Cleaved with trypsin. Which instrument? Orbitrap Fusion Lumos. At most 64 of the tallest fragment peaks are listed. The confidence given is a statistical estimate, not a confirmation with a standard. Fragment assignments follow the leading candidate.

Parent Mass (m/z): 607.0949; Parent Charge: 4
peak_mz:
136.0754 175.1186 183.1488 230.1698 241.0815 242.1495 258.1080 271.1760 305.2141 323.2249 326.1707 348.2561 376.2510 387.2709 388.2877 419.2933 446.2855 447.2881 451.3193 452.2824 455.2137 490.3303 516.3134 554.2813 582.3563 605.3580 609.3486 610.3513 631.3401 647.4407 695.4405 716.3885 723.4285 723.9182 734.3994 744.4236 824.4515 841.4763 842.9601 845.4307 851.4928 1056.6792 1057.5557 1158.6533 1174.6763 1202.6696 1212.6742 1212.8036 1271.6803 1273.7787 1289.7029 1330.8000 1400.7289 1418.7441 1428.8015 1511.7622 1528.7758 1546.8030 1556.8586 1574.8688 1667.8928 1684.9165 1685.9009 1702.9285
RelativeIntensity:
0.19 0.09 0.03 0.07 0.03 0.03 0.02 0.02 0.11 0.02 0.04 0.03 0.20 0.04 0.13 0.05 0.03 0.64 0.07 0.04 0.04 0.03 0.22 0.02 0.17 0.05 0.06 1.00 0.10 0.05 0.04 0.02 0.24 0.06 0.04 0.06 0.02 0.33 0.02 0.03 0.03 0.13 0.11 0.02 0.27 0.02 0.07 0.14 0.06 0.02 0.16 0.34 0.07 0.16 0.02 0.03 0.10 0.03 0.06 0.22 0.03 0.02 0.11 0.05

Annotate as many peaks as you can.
{"175.12": "y1", "387.27": "y3", "516.31": "y4", "631.34": "y5", "744.42": "y6", "841.48": "y7", "1273.78": "y8", "1330.80": "y9", "1574.87": "y11", "1702.93": "y12", "376.25": "b1", "447.29": "b2", "610.35": "b3", "723.43": "b4", "851.49": "b5", "271.18": "y2-NH3", "824.45": "y7-NH3", "1428.80": "y10-NH3", "1556.86": "y11-H2O", "1684.92": "y12-H2O", "1685.90": "y12-NH3", "842.96": "y12-H2O++", "348.26": "a1", "419.29": "a2", "582.36": "a3", "695.44": "a4", "242.15": "int. LQ", "258.11": "int. QE", "326.17": "int. PLD", "455.21": "int. PLDE", "490.33": "int. GK[TMTpro]", "554.28": "int. PLDEV", "605.36": "int. N[Deamidated]GK[TMTpro]", "734.40": "int. EN[Deamidated]GK[TMTpro]", "136.08": "imm. Y", "305.21": "cleaved tag"}

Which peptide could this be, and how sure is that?
[TMTpro]-AAYLQEN[Deamidated]GK[TMTpro]PLDEVLR, 98%

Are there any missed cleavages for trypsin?
There are none.

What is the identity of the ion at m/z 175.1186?
Assignment for m/z 175.1186: y1, i.e. the last residue (R), charge 1+.

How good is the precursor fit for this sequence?
The mass error is -0.2 ppm, as the calculated m/z is 607.0950.